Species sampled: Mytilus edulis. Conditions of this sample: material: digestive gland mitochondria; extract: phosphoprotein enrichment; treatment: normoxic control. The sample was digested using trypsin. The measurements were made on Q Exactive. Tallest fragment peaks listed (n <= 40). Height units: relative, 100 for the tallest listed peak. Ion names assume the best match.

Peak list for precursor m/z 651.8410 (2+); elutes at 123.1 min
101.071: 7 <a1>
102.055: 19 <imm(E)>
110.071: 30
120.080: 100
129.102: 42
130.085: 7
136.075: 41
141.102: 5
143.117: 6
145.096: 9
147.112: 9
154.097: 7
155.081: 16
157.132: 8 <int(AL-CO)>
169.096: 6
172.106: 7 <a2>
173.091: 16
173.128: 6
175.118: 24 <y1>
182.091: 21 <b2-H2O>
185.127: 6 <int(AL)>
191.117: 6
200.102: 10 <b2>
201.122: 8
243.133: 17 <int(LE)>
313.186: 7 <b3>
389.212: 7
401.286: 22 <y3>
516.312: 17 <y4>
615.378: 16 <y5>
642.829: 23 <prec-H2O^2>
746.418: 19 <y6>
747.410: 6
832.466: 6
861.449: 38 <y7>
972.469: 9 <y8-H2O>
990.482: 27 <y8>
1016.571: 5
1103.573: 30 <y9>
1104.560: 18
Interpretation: QALEDMVDILR
ID confidence: confident, 99%
Modified residues: none; Formula: C55H95N15O19S; Calculated mass: 1301.6649 Da; Error: +1.9 ppm; Share of listed intensity explained: 48%; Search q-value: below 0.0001; Source protein: T-complex protein 1 subunit gamma (MEDL_60324, A0A8S3USK8); Protein's organism: Mytilus edulis; Precursor neutral mass: 1301.667 Da